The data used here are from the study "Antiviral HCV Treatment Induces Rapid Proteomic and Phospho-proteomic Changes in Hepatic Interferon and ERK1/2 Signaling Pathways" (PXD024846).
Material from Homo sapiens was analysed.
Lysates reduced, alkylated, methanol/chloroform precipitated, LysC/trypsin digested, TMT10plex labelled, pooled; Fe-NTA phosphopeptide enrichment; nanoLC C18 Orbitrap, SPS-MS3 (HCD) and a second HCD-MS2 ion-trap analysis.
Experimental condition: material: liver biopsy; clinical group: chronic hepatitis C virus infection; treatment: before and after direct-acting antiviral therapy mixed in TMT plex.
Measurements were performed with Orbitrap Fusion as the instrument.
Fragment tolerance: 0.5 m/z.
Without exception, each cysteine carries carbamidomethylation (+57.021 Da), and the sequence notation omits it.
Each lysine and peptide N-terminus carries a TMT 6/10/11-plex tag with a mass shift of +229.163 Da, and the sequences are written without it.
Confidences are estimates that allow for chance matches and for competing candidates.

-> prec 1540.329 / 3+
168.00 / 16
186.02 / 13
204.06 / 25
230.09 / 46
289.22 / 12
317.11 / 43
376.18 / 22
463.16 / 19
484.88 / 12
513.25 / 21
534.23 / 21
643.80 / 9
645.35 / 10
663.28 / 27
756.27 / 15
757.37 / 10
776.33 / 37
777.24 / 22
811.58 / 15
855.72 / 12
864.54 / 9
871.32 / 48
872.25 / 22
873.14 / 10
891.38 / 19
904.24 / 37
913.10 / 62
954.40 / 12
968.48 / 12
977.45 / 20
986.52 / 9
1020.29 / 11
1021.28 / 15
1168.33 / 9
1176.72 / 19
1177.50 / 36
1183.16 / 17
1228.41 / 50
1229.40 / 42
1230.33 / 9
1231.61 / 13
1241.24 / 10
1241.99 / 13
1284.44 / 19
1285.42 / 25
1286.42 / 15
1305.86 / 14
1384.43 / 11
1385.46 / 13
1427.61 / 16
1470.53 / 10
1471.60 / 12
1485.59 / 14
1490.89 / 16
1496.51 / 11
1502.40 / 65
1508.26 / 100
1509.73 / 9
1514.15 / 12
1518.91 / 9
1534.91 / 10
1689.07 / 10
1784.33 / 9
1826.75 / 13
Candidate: SPVNEDNQDGVTHSDGAGNLDEEQDS(ph)EGETYEDIEASK (0.85) or SPVNEDNQDGVTHSDGAGNLDEEQDSEGET(ph)YEDIEASK (0.10)
Modified residues: phosphorylation on S26 | Elemental formula: C179[13C]8H287N48[15N]2O84P | Calculated monoisotopic mass: 4617.9670 Da | Backbone bonds with an ion: 21 of 37 | Protein's organism: Homo sapiens
Peak identities (first sequence): 317.11 is b1, 376.18 is y1, 463.16 is y2, 513.25 is b3, 534.23 is y3, 645.35 is y4-H2O, 663.28 is y4, 756.27 is b5, 776.33 is y5, 777.24 is y5 M+1, 871.32 is b6, 872.25 is b6 M+1, 891.38 is y6, 913.10 is b15 2+, 1020.29 is y7, 1176.72 is b21 2+, 1228.41 is b9, 1229.40 is b9 M+1, 1241.24 is b22 2+, 1284.44 is y9, 1285.42 is b10, 1286.42 is b10 M+1, 1305.86 is y20 2+ or b23 2+, 1384.43 is b11, 1427.61 is b25 2+, 1470.53 is y11, 1485.59 is b12